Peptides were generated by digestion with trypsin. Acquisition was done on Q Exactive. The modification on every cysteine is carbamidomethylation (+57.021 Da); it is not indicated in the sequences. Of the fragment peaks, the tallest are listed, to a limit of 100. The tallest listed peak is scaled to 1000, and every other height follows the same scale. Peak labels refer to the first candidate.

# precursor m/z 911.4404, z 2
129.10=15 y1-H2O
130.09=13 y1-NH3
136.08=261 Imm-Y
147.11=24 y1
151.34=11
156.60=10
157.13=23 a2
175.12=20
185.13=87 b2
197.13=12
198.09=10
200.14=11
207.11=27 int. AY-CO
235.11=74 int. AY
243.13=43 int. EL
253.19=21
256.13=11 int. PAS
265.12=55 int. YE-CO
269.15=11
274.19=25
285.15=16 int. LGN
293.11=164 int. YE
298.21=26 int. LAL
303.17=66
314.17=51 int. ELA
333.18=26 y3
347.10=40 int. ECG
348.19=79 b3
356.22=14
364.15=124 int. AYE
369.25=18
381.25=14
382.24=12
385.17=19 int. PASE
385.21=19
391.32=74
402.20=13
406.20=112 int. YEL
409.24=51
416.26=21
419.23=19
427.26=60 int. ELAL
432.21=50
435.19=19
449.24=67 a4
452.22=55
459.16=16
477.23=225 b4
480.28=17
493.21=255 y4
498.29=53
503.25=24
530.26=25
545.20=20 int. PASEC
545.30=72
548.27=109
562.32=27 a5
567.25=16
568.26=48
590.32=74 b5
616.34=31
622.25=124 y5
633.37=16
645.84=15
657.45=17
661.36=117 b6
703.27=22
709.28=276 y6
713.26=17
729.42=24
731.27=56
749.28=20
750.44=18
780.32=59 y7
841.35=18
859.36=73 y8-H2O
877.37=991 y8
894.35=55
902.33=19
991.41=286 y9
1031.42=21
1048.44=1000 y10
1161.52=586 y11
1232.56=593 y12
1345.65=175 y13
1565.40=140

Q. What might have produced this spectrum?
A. LAYELALGNPASECGEK
Confidence in the match: near certain

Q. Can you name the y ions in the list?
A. y1, y3, y4, y5, y6, y7, y8, y9, y10, y11, y12 and y13.

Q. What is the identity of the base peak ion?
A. The peak at m/z 1048.44 belongs to y10, i.e. the last 10 residues (GNPASECGEK), charge 1+.